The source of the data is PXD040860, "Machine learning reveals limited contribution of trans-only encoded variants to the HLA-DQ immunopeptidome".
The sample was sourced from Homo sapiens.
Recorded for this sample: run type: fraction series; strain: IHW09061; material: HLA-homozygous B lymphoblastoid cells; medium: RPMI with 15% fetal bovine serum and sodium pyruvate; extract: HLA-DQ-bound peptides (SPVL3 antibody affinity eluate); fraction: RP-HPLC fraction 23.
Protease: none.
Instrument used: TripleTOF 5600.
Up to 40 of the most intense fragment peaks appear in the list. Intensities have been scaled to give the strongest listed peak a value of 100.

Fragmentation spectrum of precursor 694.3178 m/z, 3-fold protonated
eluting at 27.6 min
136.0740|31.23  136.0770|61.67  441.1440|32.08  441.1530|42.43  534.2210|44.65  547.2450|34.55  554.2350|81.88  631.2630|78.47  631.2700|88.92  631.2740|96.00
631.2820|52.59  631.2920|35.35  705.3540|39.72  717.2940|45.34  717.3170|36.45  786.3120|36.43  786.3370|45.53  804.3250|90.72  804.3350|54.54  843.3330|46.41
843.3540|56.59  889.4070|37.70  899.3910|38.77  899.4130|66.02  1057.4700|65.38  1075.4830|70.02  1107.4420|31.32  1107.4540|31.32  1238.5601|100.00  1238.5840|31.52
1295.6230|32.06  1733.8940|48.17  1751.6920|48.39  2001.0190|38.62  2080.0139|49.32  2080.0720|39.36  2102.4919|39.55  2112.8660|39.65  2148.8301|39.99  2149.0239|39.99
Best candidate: (ac)-M(ox)HNLYSITGYPDPPGTME
Estimated probability: 90%
Not ruled out: none
PTMs: acetylation on the N-terminus and oxidation on M1 | Intensity explained: 41% | Bonds covered: 8 of 17 | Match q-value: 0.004 | From protein: C-type lectin domain family 17, member A (CLEC17A, Q6ZS10) | Precursor neutral mass: 2079.932 Da
Peak identities: y5 = 534.2210; y6 = 631.2740; y8 = 843.3540; b3 = 441.1530; b4 = 554.2350; b5 = 717.2940; b6 = 804.3350; b9 = 1075.4830; b10 = 1238.5601; b6-18 = 786.3120; b7-18 = 899.4130; b9-18 = 1057.4700; imm. Y = 136.0770